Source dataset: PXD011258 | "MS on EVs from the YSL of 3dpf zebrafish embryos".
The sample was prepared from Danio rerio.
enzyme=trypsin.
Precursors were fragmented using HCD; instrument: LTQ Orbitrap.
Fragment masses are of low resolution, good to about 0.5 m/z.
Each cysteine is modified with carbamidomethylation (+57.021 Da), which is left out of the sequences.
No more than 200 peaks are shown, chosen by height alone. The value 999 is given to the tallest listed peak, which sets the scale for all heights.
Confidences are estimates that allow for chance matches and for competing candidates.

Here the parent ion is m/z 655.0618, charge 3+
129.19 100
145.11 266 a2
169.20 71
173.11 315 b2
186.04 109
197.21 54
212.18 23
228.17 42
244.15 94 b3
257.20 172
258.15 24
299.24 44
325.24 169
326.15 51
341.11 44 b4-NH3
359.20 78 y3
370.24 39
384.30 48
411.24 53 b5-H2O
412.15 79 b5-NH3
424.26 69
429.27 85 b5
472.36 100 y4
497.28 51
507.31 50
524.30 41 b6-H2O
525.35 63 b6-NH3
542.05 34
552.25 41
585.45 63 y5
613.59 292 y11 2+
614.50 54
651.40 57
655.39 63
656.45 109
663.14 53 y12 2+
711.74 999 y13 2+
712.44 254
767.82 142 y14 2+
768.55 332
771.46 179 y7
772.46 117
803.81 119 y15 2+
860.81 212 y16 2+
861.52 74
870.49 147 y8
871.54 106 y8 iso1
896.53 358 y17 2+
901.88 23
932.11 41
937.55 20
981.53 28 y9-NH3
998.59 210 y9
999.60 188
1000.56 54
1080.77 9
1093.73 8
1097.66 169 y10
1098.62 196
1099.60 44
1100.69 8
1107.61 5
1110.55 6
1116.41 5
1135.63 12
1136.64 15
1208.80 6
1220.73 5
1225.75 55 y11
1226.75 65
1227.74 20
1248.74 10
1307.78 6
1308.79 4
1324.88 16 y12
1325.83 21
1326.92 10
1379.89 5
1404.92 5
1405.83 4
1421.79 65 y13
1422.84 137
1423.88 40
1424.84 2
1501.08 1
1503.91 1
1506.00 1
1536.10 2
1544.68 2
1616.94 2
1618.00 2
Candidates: {"TAANALPVKVQVDAILALR": "almost certain"}
Molecular formula: C88H155N25O25
Theoretical neutral mass: 1962.1626 Da
Precursor mass error: +0.5 ppm
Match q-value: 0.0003
Protein: Vitellogenin 5 precursor (vtg5, A0A8M1N6R0)
Residues: 505-523
Stretches of unproven order: T1-A2, D13-A14, A17-R19